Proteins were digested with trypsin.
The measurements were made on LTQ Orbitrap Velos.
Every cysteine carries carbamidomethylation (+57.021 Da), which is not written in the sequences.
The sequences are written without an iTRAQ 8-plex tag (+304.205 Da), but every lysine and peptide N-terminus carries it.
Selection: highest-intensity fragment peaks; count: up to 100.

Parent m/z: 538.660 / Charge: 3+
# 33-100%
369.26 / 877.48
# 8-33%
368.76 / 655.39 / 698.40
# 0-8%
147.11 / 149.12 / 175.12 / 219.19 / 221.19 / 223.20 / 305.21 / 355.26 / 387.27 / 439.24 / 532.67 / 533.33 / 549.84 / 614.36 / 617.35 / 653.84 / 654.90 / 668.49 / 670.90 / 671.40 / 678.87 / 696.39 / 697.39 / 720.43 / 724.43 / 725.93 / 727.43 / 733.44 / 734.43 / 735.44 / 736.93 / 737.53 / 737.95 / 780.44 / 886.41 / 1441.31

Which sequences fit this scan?
KPYTEIVR
Est. probability: 0.90

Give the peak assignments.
[(175.12, "y1"), (305.21, "intact tag"), (369.26, "b1^2"), (387.27, "y3"), (439.24, "y7^2"), (532.67, "precursor-18^3"), (549.84, "b4^2"), (614.36, "b5^2"), (617.35, "y5"), (670.90, "b6^2"), (720.43, "b7^2"), (780.44, "y6"), (877.48, "y7")]

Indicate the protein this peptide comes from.
ATP synthase subunit alpha, chloroplastic (atpA, A0T0F1), residues 470 to 477.

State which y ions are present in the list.
y1, y3, y5, y6 and y7.